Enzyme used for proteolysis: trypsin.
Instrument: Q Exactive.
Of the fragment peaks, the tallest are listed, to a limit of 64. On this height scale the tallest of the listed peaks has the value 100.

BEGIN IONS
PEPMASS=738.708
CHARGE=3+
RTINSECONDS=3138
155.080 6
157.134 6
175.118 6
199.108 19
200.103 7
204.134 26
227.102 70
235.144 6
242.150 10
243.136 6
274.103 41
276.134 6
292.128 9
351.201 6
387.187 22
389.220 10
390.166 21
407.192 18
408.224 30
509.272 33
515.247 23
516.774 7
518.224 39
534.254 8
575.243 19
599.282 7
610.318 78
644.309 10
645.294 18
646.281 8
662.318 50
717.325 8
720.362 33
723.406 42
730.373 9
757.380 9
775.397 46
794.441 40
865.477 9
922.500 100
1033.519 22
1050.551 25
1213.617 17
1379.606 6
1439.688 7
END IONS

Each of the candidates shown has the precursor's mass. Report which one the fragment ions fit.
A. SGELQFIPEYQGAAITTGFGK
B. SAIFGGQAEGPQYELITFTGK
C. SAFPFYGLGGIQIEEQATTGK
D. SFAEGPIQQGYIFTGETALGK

A, that is, SGELQFIPEYQGAAITTGFGK.

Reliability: firm, 99%
What each peak is:
internal-PE-CO: 199.108
internal-GAA: 200.103
y2: 204.134
internal-PE: 227.102
internal-LQ: 242.150
internal-EL: 243.136
b3: 274.103
internal-QF: 276.134
internal-YQ: 292.128
y3: 351.201
b4: 387.187
internal-LQF: 389.220
internal-PEY: 390.166
internal-TTGF: 407.192
y4: 408.224
y5: 509.272
b5: 515.247
y11-H2O++: 516.774
internal-PEYQ: 518.224
internal-PEYQG: 575.243
y6: 610.318
b6-H2O: 644.309
b6-NH3: 645.294
internal-PEYQGA: 646.281
b6: 662.318
y14++: 720.362
y7: 723.406
b7-H2O: 757.380
b7: 775.397
y8: 794.441
y9: 865.477
y10: 922.500
y11: 1050.551
y12: 1213.617